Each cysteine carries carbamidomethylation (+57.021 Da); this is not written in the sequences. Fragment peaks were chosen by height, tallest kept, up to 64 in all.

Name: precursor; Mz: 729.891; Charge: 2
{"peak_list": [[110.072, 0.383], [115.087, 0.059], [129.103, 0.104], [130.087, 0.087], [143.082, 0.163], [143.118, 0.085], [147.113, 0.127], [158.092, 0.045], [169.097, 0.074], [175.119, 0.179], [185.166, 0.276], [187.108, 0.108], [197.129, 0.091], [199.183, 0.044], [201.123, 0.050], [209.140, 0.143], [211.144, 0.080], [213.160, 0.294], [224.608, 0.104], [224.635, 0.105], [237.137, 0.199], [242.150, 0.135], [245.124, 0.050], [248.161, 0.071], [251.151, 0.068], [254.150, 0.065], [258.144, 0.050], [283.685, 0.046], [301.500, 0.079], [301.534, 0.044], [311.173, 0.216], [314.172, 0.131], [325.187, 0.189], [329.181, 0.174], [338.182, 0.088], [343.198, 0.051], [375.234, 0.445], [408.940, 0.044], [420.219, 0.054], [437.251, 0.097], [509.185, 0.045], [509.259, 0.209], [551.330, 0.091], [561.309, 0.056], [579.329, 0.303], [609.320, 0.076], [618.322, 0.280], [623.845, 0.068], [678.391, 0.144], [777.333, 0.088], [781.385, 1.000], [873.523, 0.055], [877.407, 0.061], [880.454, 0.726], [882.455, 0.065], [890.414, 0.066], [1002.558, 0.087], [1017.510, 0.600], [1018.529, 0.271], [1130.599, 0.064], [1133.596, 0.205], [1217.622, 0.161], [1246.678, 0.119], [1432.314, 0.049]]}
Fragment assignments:
- H immonium, 110.072
- a2, 115.087
- b2, 143.082
- y1-NH3, 158.092
- int VS-H2O, 169.097
- y1, 175.119
- int VS, 187.108
- int SL, 201.123
- int HV-CO, 209.140
- int HV, 237.137
- b3, 242.150
- y2-NH3, 245.124
- int LH, 251.151
- int AVS, 258.144
- b4-H2O, 311.173
- b4, 329.181
- int SLH, 338.182
- y3, 375.234
- int VSLH, 437.251
- y9^2+, 509.259
- a6, 551.330
- y5, 561.309
- b6, 579.329
- y11^2+, 609.320
- y6, 618.322
- b7, 678.391
- y7, 781.385
- y8, 880.454
- y9, 1017.510
- y10, 1130.599
- y11, 1217.622
Peptide matches:
1. AAVSLHVYGADISR (firm, 99%)
PTMs: none; Molecular formula: C64H103N19O20; Matched intensity: 66%; Observed mass: 1457.767 Da; Residues whose order the peaks leave open: A10-D11, I12-S13

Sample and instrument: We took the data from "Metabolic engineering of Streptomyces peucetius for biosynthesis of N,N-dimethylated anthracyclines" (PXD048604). This sample is of Streptomyces peucetius subsp. caesius origin. Proteins were proteolysed with trypsin. Spectra were acquired by HCD fragmentation; the instrument was Q Exactive HF.